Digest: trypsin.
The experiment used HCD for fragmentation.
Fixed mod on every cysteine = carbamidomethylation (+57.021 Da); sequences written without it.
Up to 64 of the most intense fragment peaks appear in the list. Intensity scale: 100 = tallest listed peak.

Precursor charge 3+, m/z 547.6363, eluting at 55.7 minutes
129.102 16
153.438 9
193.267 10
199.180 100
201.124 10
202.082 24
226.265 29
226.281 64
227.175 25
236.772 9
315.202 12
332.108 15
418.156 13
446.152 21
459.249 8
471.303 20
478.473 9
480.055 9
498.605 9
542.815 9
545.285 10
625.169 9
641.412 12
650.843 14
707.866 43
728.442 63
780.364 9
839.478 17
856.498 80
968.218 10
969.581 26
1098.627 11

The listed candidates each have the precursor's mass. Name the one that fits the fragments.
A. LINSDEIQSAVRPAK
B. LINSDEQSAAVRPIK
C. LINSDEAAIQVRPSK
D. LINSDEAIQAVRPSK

LINSDEIQSAVRPAK (A). Ion matches (b and y): 10 for A, 5 for B, 5 for C and 5 for D.

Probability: 99%
Peaks accounted for: 129.102: y1-H2O, 199.180: a2, 201.124: y2-NH3, 202.082: NS internal, 227.175: b2, 315.202: y3, 332.108: SDE internal, 446.152: NSDE internal, 471.303: y4, 641.412: y6, 650.843: y12²⁺, 707.866: y13²⁺, 728.442: y7, 839.478: y8-NH3, 856.498: y8, 969.581: y9, 1098.627: y10